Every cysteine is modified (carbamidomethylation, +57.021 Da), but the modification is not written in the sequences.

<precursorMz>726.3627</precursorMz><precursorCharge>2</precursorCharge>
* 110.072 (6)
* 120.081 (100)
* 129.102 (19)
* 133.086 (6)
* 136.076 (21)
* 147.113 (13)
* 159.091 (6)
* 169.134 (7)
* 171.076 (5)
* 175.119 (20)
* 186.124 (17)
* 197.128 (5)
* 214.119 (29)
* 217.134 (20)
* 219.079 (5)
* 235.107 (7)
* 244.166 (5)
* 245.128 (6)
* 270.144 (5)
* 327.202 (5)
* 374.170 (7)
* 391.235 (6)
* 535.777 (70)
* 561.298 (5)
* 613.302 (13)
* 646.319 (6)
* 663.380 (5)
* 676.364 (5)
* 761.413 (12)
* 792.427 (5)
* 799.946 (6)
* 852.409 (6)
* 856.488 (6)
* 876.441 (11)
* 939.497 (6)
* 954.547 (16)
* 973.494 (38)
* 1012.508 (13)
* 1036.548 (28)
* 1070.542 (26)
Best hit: FSFPPDTVIGSER
Posterior probability: 99%
Modifications: none
Chemical formula: C66H98N16O21
Precursor error: +1.1 ppm
Matched intensity: 54%
Species: Mus musculus
Peak labels:
immonium F	120.081
y1	175.119
internal-FP-CO	217.134
b2	235.107
internal-FP	245.128
y3-NH3	374.170
y10 2+	535.777
y5	561.298
y7	761.413
y8	876.441
y9	973.494
y10	1070.542

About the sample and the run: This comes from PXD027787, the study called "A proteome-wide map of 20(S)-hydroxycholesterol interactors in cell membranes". Organism of origin: Mus musculus. Recorded for this sample: strain: NIH3T3; material: cell lysate; extract: biotinylated 20(S)-hydroxycholesterol probe pulldown. Cleavage enzyme: trypsin. Peptide fragmentation: HCD.